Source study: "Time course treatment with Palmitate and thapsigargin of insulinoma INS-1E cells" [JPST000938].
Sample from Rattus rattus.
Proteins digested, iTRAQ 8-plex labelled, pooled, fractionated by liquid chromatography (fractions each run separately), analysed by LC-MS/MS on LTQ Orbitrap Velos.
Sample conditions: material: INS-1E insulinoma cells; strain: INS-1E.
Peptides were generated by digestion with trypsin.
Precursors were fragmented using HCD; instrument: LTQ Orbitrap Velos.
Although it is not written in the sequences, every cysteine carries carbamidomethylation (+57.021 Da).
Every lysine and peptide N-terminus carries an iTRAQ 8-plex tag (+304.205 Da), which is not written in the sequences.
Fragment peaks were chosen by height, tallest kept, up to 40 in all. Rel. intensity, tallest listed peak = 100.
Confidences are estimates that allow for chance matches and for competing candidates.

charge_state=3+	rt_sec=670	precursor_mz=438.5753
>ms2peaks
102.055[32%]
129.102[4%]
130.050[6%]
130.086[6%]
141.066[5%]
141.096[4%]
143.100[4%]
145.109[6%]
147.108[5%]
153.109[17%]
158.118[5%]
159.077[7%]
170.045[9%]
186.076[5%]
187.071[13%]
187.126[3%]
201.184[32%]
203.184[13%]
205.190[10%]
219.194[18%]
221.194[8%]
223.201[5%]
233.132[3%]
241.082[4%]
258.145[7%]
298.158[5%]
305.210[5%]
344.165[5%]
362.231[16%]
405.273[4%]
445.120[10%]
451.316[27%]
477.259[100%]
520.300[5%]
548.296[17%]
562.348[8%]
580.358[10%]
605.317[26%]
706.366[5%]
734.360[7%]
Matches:
* GDAGEEK - 99%
PTMs: only the fixed ones | Elemental formula: C41[13C]14H92N14[15N]2O20 | Calculated mass: 1312.7084 Da | Matched intensity: 58% | Backbone bonds with an ion: 6 of 6 | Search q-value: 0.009 | From protein: Secretogranin-1 (Chgb, O35314) | Position in protein: 178-184 | Measured neutral mass: 1312.704 Da
Fragment matches: 102.055 is imm(E); 159.077 is int DA-CO; 187.071 is int DA; 305.210 is whole tag; 362.231 is b1; 451.316 is y1; 477.259 is b2; 520.300 is a3; 548.296 is b3; 562.348 is y2-H2O; 580.358 is y2; 605.317 is b4; 706.366 is a5; 734.360 is b5